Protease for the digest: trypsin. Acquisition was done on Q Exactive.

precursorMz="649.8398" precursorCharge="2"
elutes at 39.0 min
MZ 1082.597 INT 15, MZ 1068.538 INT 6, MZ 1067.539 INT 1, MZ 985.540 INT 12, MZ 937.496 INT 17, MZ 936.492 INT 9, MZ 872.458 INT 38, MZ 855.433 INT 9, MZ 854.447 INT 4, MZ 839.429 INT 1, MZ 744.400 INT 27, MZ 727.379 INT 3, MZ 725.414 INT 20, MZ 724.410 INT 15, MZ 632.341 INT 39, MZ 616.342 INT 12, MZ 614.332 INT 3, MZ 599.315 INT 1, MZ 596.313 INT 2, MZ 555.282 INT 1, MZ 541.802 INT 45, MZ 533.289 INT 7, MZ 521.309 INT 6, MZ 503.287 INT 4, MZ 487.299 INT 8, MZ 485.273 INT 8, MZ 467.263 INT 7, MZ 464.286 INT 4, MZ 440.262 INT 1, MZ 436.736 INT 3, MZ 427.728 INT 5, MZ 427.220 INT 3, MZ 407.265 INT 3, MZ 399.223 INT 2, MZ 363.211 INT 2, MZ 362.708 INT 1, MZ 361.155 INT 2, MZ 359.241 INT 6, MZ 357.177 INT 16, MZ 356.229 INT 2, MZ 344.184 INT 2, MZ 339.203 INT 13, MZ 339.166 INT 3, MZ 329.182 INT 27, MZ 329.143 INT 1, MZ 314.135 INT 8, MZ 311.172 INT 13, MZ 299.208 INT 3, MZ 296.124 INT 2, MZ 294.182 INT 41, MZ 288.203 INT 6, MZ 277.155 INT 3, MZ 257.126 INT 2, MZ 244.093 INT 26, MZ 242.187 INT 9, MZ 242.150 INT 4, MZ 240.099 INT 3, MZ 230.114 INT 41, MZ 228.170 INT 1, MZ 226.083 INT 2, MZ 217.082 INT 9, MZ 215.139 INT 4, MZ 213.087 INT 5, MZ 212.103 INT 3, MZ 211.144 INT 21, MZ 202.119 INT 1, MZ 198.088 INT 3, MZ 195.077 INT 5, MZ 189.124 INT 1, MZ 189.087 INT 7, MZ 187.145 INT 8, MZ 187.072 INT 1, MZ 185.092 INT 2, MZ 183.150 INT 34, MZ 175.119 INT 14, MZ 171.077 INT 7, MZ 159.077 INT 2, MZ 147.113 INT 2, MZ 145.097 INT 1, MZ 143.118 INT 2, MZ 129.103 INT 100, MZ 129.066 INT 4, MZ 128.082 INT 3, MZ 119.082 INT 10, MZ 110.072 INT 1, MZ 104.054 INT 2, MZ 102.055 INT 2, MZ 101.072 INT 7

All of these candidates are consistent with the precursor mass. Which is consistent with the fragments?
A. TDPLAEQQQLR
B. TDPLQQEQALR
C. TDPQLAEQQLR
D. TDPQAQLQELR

Which one? B, TDPLQQEQALR. Matches (b and y ions) = 11 for A, 16 for B, 10 for C and 8 for D.

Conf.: 99%
Peak identities:
101.072: imm Q
102.055: imm E
175.119: y1
189.087: a2
217.082: b2
288.203: y2
296.124: b3-H2O
314.135: b3
329.143: EQA internal
339.203: PLQ internal
359.241: y3
399.223: a4
427.220: b4
427.728: y7-H2O^2
436.736: y7^2
467.263: PLQQ internal
487.299: y4
533.289: y9-NH3^2
541.802: y9^2
555.282: b5
599.315: y10^2
616.342: y5
727.379: y6-NH3
744.400: y6
854.447: y7-H2O
855.433: y7-NH3
872.458: y7
985.540: y8
1082.597: y9